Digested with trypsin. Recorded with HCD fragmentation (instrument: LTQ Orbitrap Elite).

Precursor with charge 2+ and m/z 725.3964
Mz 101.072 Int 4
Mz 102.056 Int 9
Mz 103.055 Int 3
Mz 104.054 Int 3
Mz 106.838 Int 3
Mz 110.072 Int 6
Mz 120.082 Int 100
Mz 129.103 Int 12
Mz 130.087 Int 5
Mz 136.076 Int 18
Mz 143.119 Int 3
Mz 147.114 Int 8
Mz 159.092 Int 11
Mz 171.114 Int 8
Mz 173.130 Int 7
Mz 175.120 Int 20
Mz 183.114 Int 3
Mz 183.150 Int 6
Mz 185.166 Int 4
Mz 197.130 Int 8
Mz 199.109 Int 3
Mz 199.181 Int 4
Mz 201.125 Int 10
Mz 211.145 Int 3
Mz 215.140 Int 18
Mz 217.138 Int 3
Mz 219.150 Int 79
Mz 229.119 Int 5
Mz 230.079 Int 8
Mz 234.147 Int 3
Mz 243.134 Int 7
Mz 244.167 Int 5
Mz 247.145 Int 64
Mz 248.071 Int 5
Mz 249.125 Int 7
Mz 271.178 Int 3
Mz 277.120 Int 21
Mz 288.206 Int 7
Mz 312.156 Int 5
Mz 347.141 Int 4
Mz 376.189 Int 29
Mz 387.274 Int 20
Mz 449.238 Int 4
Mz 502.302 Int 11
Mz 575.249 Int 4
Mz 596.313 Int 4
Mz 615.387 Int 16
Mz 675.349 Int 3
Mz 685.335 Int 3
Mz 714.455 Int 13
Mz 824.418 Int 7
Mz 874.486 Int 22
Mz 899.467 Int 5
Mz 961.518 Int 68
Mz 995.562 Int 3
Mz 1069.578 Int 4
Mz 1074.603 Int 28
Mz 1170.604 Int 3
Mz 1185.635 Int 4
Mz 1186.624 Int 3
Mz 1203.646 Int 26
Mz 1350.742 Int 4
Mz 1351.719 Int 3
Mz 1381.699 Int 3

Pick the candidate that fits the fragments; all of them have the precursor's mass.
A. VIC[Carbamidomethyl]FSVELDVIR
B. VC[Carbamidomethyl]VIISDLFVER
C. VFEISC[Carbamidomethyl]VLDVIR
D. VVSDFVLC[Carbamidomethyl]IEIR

Pick C, VFEISC[Carbamidomethyl]VLDVIR. The number of matched b and y ions is 5 for A, 1 for B, 12 for C and 2 for D.

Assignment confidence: high, 99%
Peaks accounted for: immonium E (102.056); immonium F (120.082); internal IS-CO (173.130); y1 (175.120); internal IS-H2O (183.114); internal IS (201.125); internal EI-CO (215.140); a2 (219.150); internal LD (229.119); internal EI (243.134); b2 (247.145); internal SC[Carbamidomethyl] (248.071); internal FE-CO (249.125); y2-NH3 (271.178); internal FE (277.120); y2 (288.206); internal SC[Carbamidomethyl]V (347.141); b3 (376.189); y3 (387.274); y4 (502.302); y5 (615.387); y6 (714.455); y7 (874.486); y8 (961.518); y9 (1074.603); y10-H2O (1185.635); y10-NH3 (1186.624); y10 (1203.646)